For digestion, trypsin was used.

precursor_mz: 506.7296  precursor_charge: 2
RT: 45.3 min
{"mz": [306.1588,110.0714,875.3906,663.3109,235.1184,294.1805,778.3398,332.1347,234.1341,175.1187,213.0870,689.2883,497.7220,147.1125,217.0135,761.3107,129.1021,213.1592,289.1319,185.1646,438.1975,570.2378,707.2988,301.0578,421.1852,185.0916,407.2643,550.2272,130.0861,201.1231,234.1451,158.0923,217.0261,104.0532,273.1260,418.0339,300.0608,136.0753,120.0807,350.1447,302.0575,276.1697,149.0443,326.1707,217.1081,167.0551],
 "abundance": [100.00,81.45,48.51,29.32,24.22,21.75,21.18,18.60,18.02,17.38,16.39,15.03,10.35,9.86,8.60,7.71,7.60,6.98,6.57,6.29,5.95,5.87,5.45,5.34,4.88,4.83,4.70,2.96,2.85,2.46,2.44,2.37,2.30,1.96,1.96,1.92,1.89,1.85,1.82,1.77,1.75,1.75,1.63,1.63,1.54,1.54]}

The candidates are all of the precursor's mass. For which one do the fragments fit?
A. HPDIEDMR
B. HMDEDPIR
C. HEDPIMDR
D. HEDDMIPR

Answer: A (HPDIEDMR).

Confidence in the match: 99%
Identified fragments: {"imm(M)": 104.05, "imm(H)": 110.07, "y1-17": 158.09, "y1": 175.12, "internal PD-28": 185.09, "internal PD": 213.09, "b2-18": 217.11, "b2": 235.12, "y2-17": 289.13, "y2": 306.16, "internal PDI": 326.17, "b3-18": 332.13, "b3": 350.14, "y3": 421.19, "y7^2": 438.20, "parent-18^2": 497.72, "y4": 550.23, "internal PDIED": 570.24, "y5": 663.31, "b6-18": 689.29, "b6": 707.30, "y6-17": 761.31, "y6": 778.34, "y7": 875.39}